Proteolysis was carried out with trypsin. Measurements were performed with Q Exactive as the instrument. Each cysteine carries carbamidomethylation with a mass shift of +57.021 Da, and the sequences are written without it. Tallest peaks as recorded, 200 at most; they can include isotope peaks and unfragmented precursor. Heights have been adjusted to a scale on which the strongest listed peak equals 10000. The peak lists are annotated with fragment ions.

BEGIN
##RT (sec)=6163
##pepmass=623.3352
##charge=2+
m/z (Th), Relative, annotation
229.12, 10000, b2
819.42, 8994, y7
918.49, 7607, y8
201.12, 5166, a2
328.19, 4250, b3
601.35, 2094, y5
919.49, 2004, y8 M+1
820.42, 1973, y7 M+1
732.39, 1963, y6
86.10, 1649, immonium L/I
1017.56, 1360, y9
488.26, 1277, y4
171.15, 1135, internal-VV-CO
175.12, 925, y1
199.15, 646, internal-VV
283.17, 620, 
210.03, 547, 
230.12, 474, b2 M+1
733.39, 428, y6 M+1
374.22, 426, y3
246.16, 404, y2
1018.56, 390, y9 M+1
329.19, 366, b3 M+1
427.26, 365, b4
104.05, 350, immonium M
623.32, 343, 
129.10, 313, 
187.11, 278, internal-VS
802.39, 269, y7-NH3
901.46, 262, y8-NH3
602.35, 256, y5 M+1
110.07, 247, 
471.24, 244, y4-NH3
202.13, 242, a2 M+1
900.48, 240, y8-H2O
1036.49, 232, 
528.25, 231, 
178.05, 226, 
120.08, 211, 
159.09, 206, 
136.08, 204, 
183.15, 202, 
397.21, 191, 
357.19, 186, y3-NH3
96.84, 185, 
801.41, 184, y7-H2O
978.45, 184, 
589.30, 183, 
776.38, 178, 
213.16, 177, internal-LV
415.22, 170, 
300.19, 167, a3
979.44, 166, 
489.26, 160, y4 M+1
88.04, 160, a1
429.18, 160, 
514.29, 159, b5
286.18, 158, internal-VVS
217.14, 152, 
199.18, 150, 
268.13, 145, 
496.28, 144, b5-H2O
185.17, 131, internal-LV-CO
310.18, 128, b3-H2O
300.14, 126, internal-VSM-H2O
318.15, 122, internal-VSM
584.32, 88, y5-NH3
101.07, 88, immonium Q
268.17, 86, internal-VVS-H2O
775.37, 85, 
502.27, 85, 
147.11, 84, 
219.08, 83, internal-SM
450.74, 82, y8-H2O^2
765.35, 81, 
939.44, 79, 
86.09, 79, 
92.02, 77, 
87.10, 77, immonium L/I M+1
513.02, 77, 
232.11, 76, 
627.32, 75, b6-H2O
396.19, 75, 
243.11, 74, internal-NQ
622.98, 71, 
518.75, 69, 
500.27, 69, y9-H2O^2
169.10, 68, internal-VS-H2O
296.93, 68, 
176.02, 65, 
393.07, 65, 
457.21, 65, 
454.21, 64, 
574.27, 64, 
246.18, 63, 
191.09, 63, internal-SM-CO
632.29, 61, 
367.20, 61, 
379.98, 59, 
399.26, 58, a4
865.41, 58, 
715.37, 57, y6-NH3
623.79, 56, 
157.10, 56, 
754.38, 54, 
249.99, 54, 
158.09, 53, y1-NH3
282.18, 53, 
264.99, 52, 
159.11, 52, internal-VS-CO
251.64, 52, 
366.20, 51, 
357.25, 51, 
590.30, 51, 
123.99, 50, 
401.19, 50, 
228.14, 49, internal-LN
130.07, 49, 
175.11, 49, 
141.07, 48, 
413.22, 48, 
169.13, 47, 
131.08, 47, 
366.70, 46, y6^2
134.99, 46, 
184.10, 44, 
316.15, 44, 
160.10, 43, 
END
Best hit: DLVVSMLNQAR
Confidence: near certain, 99%
Calculated mass: 1244.6547 Da; Error: +0.9 ppm; Cleavages seen: 9 of 10; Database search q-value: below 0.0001; Neutral mass: 1244.656 Da; Order not fixed by the main ion series: D1-L2